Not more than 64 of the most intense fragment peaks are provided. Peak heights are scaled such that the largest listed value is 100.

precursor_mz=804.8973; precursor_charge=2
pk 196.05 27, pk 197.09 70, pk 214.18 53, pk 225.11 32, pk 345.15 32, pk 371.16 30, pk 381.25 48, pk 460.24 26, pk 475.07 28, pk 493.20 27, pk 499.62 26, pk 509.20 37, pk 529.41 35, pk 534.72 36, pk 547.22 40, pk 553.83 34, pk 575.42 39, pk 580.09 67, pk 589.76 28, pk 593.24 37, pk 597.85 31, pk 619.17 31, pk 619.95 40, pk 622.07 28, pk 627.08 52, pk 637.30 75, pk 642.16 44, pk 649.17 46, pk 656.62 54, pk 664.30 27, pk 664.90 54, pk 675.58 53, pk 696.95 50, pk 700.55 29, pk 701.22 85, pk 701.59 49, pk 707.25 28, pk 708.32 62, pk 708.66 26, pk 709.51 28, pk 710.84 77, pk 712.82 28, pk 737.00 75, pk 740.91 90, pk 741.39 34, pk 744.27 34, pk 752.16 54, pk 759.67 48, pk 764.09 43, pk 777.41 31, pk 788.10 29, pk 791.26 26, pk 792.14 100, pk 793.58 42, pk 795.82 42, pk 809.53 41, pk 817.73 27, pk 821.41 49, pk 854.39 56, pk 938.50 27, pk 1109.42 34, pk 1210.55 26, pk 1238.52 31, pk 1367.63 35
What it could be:
  QIEENSSLAQQYAK, 0.99
Mods: none
Formula: C68H109N19O26
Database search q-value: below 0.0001
Source protein: Uncharacterized protein (Tery_1558, Q115I6)
Protein positions: 118-131
Assigned peaks:
a2	214.18
b2-17	225.11
b3	371.16
y3	381.25
y4	509.20
y11^2	619.95
y5	637.30
b6	701.22
y6	708.32
y13^2	740.91
p-18^2	795.82
y7	821.41
y10	1109.42
b11-18	1210.55
y11	1238.52
y12	1367.63

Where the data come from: Derived from Trichodesmium erythraeum IMS101. Digestion: trypsin. The data come from Orbitrap Fusion. Fragments were measured at unit resolution, so match them within 0.5 m/z.